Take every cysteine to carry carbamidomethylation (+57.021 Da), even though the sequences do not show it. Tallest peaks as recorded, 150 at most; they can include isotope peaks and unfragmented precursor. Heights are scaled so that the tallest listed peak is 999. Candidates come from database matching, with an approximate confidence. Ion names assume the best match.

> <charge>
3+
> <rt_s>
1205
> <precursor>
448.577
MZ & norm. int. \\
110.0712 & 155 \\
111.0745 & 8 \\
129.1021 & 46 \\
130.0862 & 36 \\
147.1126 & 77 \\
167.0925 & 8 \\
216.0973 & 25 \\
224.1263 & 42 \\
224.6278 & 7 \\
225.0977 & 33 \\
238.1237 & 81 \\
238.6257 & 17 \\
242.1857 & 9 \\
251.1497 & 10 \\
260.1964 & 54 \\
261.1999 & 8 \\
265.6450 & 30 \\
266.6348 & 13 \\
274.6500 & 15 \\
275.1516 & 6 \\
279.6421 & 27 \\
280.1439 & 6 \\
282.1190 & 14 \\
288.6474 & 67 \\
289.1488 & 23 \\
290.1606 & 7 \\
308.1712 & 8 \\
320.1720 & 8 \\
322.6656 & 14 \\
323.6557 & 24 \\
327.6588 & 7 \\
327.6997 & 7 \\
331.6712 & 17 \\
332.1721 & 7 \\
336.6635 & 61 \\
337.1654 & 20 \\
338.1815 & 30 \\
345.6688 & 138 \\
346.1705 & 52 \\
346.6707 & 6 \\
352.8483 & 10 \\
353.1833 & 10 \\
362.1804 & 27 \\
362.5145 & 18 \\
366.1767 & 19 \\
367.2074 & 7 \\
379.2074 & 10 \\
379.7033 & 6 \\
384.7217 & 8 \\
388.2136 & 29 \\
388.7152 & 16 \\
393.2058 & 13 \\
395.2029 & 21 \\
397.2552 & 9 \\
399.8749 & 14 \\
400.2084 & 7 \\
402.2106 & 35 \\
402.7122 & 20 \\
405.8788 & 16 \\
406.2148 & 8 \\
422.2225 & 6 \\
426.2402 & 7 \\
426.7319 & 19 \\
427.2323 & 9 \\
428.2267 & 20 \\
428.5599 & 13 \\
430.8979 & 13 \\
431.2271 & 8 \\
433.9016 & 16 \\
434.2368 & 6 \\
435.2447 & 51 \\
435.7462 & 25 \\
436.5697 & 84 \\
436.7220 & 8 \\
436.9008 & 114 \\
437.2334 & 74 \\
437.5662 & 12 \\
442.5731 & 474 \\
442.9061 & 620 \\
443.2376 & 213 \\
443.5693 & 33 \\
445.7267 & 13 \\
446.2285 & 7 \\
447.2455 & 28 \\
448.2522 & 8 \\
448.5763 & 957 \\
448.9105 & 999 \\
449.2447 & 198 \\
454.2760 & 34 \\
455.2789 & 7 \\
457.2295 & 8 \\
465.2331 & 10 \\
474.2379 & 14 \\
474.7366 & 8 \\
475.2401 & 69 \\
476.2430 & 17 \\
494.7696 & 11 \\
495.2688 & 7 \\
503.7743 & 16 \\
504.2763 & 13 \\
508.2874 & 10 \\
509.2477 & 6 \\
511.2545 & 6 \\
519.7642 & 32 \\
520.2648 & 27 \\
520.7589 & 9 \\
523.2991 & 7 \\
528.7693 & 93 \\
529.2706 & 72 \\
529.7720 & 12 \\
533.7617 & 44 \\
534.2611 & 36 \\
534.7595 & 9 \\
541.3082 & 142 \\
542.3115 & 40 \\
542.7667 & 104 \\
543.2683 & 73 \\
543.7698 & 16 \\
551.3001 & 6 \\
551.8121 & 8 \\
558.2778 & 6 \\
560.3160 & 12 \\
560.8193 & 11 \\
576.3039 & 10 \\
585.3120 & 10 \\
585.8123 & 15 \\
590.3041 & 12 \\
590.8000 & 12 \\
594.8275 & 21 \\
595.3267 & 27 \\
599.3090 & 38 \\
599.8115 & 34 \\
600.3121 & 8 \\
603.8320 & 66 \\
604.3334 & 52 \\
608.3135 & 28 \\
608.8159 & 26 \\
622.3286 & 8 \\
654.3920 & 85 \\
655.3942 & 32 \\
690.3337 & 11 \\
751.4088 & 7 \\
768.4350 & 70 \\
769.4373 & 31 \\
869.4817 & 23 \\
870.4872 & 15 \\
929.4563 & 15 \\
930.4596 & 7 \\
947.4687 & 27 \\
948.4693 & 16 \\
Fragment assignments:
  147.1126 y1
  260.1964 y2
  397.2552 y3
  454.2760 y4
  541.3082 y5
  654.3920 y6
  327.6997 y6²⁺
  768.4350 y7
  384.7217 y7²⁺
  869.4817 y8
  435.2447 y8²⁺
  503.7743 y9²⁺
  560.3160 y10²⁺
  603.8320 y11²⁺
  225.0977 b2
  338.1815 b3
  475.2401 b4
  238.1237 b4²⁺
  288.6474 b5²⁺
  690.3337 b6
  345.6688 b6²⁺
  402.2106 b7²⁺
  445.7267 b8²⁺
  947.4687 b9
  474.2379 b9²⁺
  542.7667 b10²⁺
  599.3090 b11²⁺
  129.1021 y1-H2O
  130.0862 y1-NH3
  242.1857 y2-H2O
  523.2991 y5-H2O
  751.4088 y7-NH3
  426.2402 y8-H2O²⁺
  426.7319 y8-NH3²⁺
  494.7696 y9-H2O²⁺
  594.8275 y11-H2O²⁺
  320.1720 b3-H2O
  457.2295 b4-H2O
  558.2778 b5-H2O
  279.6421 b5-H2O²⁺
  336.6635 b6-H2O²⁺
  393.2058 b7-H2O²⁺
  436.7220 b8-H2O²⁺
  929.4563 b9-H2O
  465.2331 b9-H2O²⁺
  533.7617 b10-H2O²⁺
  590.3041 b11-H2O²⁺
  447.2455 a4
  442.5731 precursor-H2O³⁺
  442.9061 precursor-NH3³⁺
  448.5763 precursor³⁺
  216.0973 internal-TN
  251.1497 internal-LH
  282.1190 internal-SGH
  308.1712 internal-GHL
  395.2029 internal-LSGH
  110.0712 H immonium
  111.0745 H immonium M+1
  238.6257 b4²⁺ M+1
  261.1999 y2 M+1
  280.1439 b5-H2O²⁺ M+1
  289.1488 b5²⁺ M+1
  337.1654 b6-H2O²⁺ M+1
  346.1705 b6²⁺ M+1
  346.6707 b6²⁺ M+2
  402.7122 b7²⁺ M+1
  427.2323 y8-NH3²⁺ M+1
  435.7462 y8²⁺ M+1
  443.2376 precursor-NH3³⁺ M+1
  443.5693 precursor-NH3³⁺ M+2
  446.2285 b8²⁺ M+1
  448.2522 a4 M+1
  448.9105 precursor³⁺ M+1
  449.2447 precursor³⁺ M+2
  455.2789 y4 M+1
  474.7366 b9²⁺ M+1
  476.2430 b4 M+1
  495.2688 y9-H2O²⁺ M+1
  504.2763 y9²⁺ M+1
  534.2611 b10-H2O²⁺ M+1
  534.7595 b10-H2O²⁺ M+2
  542.3115 y5 M+1
  543.2683 b10²⁺ M+1
  543.7698 b10²⁺ M+2
  560.8193 y10²⁺ M+1
  595.3267 y11-H2O²⁺ M+1
  599.8115 b11²⁺ M+1
  600.3121 b11²⁺ M+2
  604.3334 y11²⁺ M+1
  655.3942 y6 M+1
  769.4373 y7 M+1
  870.4872 y8 M+1
  930.4596 b9-H2O M+1
  948.4693 b9 M+1
Call: HSLHTNLSGHLK (confidence 99%)
Modified residues: none; Elemental formula: C58H94N20O17; Monoisotopic mass: 1342.7106 Da; Cleavages seen: 11 of 11; Observed mass: 1342.709 Da

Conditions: Conditions of this sample: run type: standard. The technique used to fragment the peptides was HCD. Origin: chemical peptide synthesis.